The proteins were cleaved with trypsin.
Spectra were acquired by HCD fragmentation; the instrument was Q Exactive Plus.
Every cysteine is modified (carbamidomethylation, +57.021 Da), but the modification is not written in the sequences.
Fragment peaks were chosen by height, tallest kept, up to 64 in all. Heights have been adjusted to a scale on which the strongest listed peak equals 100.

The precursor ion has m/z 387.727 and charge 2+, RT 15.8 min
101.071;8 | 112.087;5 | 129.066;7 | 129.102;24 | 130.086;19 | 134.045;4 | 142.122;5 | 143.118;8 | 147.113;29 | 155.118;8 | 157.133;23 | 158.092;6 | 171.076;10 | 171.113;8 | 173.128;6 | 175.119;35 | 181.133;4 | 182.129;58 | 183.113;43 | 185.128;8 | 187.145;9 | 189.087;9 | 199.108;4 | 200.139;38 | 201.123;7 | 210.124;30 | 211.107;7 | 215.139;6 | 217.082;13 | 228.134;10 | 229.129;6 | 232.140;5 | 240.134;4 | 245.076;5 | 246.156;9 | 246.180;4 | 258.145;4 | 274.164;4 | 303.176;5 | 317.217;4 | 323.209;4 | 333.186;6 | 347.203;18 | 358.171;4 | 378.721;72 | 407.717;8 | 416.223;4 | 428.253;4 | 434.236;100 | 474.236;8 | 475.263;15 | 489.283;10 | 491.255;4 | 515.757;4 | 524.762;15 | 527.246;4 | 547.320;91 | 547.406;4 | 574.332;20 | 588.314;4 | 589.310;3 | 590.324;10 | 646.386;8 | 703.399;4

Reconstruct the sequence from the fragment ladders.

The precursor at m/z 387.727 with charge 2+ has a neutral mass of 773.439 Da.

The y-ion series, read from the C-terminus, with a start of 19.018 (water plus a proton):
y1 175.119: +156.101 = R
y2 246.156: +71.037 = A
y3 347.203: +101.047 = T
y4 434.236: +87.033 = S
y5 547.320: +113.084 = L/I
y6 646.386: +99.066 = V
Going from the last y ion to the whole peptide (MH+): 128.06 = Q

For the b series, read from the N-terminus and start from a proton (1.007):
b2 228.134: +227.127 = possibly A + R, or L/I + N, or Q + V (order not shown)
b4 428.253: +200.119 = possibly L/I + S, or T + V (order not shown)
The last b ion falls 328.18 short of MH+ minus water, which corresponds to an open gap

We match the spectrum to QVISTAR, calculated mass 773.440 Da. Caveat: nothing in these steps tells L from I.

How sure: near certain, 99%
Identified fragments: 101.07 a1 | 112.09 imm. R-NH3 | 158.09 y1-NH3 | 171.08 internal ST-H2O | 173.13 internal IS-CO | 175.12 y1 | 183.11 internal IS-H2O | 189.09 internal ST | 200.14 a2 | 201.12 internal IS | 210.12 b2-H2O | 211.11 b2-NH3 | 228.13 b2 | 229.13 y2-NH3 | 246.16 y2 | 274.16 y5++ | 323.21 b3-H2O | 347.20 y3 | 378.72 precursor-H2O++ | 416.22 y4-H2O | 428.25 b4 | 434.24 y4 | 547.32 y5 | 646.39 y6